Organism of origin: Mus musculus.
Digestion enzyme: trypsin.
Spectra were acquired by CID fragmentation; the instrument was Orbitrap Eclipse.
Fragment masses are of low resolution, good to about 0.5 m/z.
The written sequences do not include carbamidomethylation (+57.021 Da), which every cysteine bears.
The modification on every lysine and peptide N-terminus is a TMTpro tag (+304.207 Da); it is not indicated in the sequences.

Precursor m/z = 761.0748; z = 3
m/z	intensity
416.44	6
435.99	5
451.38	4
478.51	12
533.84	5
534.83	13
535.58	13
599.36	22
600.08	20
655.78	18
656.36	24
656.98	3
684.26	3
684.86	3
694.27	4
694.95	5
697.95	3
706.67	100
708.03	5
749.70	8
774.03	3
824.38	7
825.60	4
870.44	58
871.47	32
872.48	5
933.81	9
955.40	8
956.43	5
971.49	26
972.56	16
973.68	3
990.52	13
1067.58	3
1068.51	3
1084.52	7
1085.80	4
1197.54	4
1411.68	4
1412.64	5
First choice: STPYAMLELTPEEVIQR [probable, 90%]
Molecular formula: C95[13C]7H166N22[15N]2O32S; Monoisotopic mass: 2280.1996 Da; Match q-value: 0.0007
Peak annotations:
416.44	6	?
435.99	5	?
451.38	4	?
478.51	12	b6++
533.84	5	y9-H2O++
534.83	13	?
535.58	13	?
599.36	22	b8++
600.08	20	?
655.78	18	b9++
656.36	24	?
656.98	3	?
684.26	3	?
684.86	3	?
694.27	4	?
694.95	5	?
697.95	3	?
706.67	100	b10++
708.03	5	?
749.70	8	?
774.03	3	?
824.38	7	b5
825.60	4	?
870.44	58	y7
871.47	32	y7 13C
872.48	5	?
933.81	9	b14++
955.40	8	b6
956.43	5	b6 13C
971.49	26	y8
972.56	16	y8 13C
973.68	3	?
990.52	13	b15++
1067.58	3	y9-NH3
1068.51	3	b7
1084.52	7	y9
1085.80	4	?
1197.54	4	b8
1411.68	4	b10
1412.64	5	?